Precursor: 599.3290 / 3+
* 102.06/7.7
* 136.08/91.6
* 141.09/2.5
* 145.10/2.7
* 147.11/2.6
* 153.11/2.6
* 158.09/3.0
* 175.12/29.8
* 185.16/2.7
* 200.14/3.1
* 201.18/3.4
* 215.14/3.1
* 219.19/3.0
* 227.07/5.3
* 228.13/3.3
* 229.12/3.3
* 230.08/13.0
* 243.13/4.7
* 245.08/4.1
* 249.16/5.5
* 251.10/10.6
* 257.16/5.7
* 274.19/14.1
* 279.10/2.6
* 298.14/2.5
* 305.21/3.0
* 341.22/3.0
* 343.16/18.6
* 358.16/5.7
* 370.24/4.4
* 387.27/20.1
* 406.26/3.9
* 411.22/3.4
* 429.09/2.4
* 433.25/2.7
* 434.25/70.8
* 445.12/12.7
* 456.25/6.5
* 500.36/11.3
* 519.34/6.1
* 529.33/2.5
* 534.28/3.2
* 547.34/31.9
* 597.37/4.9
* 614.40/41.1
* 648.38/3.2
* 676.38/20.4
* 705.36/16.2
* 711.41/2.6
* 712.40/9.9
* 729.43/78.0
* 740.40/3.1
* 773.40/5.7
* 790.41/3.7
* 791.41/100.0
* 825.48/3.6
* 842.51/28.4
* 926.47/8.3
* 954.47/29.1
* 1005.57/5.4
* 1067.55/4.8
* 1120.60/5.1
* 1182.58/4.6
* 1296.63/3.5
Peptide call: (itraq8)-ELEDYIDNLLVR, probability 0.99
Formula: C73[13C]7H130N19[15N]O26; Matched intensity: 91%; Bond coverage: 11 of 11; Order taken from the database: none
Peak labels: immonium E 102.06, immonium Y 136.08, y1-NH3 158.09, y1 175.12, int. NL-CO 200.14, int. LE-CO 215.14, int. ED-H2O 227.07, int. NL 228.13, int. ID 229.12, int. DN 230.08, int. LE 243.13, int. ED 245.08, int. DY-CO 251.10, y2-NH3 257.16, y2 274.19, int. DY 279.10, cleaved tag 305.21, int. NLL 341.22, int. IDN 343.16, int. LED 358.16, y3-NH3 370.24, y3 387.27, a1 406.26, b1 434.25, int. IDNL 456.25, y4 500.36, a2 519.34, b2-H2O 529.33, b2 547.34, y5-NH3 597.37, y5 614.40, a3 648.38, b3 676.38, y6-H2O 711.41, y6-NH3 712.40, y6 729.43, b4-H2O 773.40, b4 791.41, y7-NH3 825.48, y7 842.51, a5 926.47, b5 954.47, y8 1005.57, b6 1067.55, y9 1120.60, b7 1182.58, b8 1296.63

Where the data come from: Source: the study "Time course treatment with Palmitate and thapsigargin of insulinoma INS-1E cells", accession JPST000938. The sample was taken from Rattus rattus. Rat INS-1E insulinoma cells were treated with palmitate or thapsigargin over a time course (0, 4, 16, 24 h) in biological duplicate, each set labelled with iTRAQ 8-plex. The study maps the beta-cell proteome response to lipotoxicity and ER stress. Conditions of this sample: material: INS-1E insulinoma cells; strain: INS-1E. Peptides were produced with trypsin as the protease. The fragmentation method was HCD, and the measurements were made on LTQ Orbitrap Velos.